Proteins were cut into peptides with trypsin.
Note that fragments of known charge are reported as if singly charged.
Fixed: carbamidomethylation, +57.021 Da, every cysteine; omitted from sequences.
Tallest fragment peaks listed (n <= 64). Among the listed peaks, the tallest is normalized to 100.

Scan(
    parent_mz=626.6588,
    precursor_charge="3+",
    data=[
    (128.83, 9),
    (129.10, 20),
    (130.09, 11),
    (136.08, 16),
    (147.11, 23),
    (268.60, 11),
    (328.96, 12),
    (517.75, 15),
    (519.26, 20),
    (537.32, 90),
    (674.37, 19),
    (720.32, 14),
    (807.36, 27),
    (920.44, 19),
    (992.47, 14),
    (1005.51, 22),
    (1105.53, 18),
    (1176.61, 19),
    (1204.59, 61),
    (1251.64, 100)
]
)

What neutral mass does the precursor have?
1876.955 Da, obtained as 3 × (m/z − 1.00728).

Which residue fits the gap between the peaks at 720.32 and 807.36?
Between the peaks lies a gap of 87.04, matching serine (S), for which the residue mass is 87.03.

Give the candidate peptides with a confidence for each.
YGDRDISINAVHPGHVK (confidence 99%)

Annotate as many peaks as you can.
- y1, 147.11
- y5, 537.32
- y6, 674.37
- b6, 720.32
- b7, 807.36
- b8, 920.44
- b9^2, 517.75
- b10, 1105.53
- b11, 1204.59
- y1-H2O, 129.10
- y1-NH3, 130.09
- a11, 1176.61
- Imm-Y, 136.08